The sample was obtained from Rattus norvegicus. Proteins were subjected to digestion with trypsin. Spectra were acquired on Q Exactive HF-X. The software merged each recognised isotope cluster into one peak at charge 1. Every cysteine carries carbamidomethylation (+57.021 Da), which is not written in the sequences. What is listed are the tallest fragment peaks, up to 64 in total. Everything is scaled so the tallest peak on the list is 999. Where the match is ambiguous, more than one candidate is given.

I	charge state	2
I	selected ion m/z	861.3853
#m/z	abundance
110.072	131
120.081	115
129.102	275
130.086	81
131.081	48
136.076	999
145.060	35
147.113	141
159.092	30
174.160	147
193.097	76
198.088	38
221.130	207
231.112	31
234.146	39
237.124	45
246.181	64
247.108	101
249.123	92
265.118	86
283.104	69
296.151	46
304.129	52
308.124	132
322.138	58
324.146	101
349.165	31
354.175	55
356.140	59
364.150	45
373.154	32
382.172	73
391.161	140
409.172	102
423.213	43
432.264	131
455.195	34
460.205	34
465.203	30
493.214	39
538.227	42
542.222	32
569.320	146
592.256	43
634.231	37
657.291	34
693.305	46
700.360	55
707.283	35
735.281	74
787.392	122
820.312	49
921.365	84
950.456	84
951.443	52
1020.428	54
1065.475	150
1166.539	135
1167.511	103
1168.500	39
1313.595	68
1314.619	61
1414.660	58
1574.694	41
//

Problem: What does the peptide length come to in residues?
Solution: Residues: 14.

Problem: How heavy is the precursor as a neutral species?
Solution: By the relation M = (m/z − 1.00728) × 2, M is 1720.756 Da.

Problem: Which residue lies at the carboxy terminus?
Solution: Lysine, i.e. K.

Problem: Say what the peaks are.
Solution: y(1) +K = 147.113; y(2) +V = 246.181; y(3) +W = 432.264; y(4) +H = 569.320; y(6) +AM[Oxidation] = 787.392; y(7) +Y = 950.456; y(8) +D = 1065.475; y(9) +T = 1166.539; y(10) +F = 1313.595; y(11) +T = 1414.660; b(2) +SG = 145.060; b(3) +Y = 308.124; b(4) +T = 409.172; b(6) +FT = 657.291; y(1)-18 = 129.102; y(1)-17 = 130.086; b(4)-18 = 391.161; b(5)-18 = 538.227; int TF-28 = 221.130; int TF-18 = 231.112; int YT-28 = 237.124; int YT-18 = 247.108; int TF = 249.123; int YT = 265.118; int HW-28 = 296.151; int GYT-18 = 304.129; int GYT = 322.138; int HW = 324.146; int AM[Oxidation]H = 356.140; int FTD = 364.150; int HWV = 423.213; int AM[Oxidation]HW = 542.222; immonium H = 110.072; immonium F = 120.081; immonium Y = 136.076; immonium W = 159.092

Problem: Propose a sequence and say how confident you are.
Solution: SGYTFTDYAM[Oxidation]HWVK
Probability: 99%
Other candidates: n/a